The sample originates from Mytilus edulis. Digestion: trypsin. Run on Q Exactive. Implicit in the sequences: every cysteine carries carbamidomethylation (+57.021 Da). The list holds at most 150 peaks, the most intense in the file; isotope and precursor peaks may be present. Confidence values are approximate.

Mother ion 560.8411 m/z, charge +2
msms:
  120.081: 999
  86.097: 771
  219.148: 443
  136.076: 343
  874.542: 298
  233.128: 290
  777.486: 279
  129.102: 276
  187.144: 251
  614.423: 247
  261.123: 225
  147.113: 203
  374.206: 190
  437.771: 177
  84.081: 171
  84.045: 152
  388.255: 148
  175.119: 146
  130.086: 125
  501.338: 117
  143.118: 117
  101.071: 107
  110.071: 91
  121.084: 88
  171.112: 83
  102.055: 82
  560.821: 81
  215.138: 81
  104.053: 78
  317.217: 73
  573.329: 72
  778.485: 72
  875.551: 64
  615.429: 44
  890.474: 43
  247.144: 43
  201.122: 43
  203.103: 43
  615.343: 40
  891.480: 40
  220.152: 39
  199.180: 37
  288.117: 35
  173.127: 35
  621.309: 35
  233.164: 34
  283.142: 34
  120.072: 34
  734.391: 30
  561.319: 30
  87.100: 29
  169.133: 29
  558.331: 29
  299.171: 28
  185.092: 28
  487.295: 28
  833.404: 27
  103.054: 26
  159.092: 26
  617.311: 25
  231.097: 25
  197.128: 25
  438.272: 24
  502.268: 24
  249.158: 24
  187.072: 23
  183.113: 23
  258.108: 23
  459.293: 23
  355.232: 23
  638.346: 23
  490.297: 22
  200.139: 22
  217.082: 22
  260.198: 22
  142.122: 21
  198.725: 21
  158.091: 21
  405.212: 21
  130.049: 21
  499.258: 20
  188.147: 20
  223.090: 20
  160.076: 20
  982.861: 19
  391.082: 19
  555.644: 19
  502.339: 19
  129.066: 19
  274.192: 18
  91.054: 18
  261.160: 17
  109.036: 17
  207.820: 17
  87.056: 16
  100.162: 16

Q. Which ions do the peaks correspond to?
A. imm. F at 120.081, imm. L/I at 86.097, a2 at 219.148, imm. Y at 136.076, y8 at 874.542, internal PY-CO at 233.128, y7 at 777.486, y1-H2O at 129.102, y6 at 614.423, internal PY at 261.123, y1 at 147.113, internal PYL at 374.206, y8²⁺ at 437.771, imm. K-NH3 at 84.081, y4 at 388.255, y1-NH3 at 130.086, y5 at 501.338, internal GI-CO at 143.118, internal AG-CO at 101.071, imm. F+i at 121.084, internal GI at 171.112, y3 at 317.217, y7+i at 778.485, y8+i at 875.551, y6+i at 615.429, b2 at 247.144, a2+i at 220.152, imm. L/I+i at 87.100, internal VP-CO at 169.133, internal PYLIA at 558.331, internal PYLI at 487.295, internal VP at 197.128, y8²⁺+i at 438.272, internal LIAG at 355.232, y2 at 260.198, y5+i at 502.339, internal AG at 129.066

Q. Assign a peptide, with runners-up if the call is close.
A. FVPYLIAGIK
Confidence in the match: almost certain
Other contenders: -

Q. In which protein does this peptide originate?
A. Inosine-5'-monophosphate dehydrogenase (MEDL_10233, A0A8S3QF96), residues 490 to 499 (other genes whose proteins hold it: 1).

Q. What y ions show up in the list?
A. y1, y2, y3, y4, y5, y6, y7 and y8.